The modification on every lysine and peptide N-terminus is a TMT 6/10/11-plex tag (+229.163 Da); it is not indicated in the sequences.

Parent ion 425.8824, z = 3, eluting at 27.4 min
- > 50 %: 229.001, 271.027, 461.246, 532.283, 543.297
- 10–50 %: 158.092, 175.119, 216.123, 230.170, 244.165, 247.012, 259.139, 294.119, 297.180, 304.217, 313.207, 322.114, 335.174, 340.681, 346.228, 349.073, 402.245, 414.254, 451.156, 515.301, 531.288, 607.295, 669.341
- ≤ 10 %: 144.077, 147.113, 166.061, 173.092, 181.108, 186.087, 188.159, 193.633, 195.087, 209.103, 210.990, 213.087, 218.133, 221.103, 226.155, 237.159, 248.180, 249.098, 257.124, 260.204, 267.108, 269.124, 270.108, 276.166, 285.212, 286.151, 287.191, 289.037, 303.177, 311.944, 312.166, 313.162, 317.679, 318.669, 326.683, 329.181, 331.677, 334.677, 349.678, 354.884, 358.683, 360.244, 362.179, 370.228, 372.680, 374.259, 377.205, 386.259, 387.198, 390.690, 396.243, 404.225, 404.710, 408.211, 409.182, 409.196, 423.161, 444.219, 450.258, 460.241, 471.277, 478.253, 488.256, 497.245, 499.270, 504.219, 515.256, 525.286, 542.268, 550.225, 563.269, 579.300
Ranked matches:
1. M(+15.99)TEHAGQTR 0.99
Mods: oxidation on M1 | Chemical formula: C48[13C]4H87N16[15N]O18S | Bond coverage: 8 of 8 | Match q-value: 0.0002 | Observed mass: 1274.625 Da
Ions assigned:
y1	175.12
y2	276.17
y3	404.23
y4	461.25
y5	532.28
y6	669.34
y6++	335.17
b1	377.21
b2	478.25
b3	607.30
b4++	372.68
y1-NH3	158.09
y2-NH3	259.14
y3-NH3	387.20
y4-NH3	444.22
y5-NH3	515.26
y7-H2O++	390.69
b2-CH4SO	414.25
b2-H2O	460.24
b3-CH4SO	543.30
a2	450.26
a3	579.30
int AGQ	257.12
tag ion	230.17

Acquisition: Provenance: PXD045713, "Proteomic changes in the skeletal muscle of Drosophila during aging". The sample is from Drosophila melanogaster. The sample was digested using trypsin. Instrument = Orbitrap Fusion; fragmentation = HCD.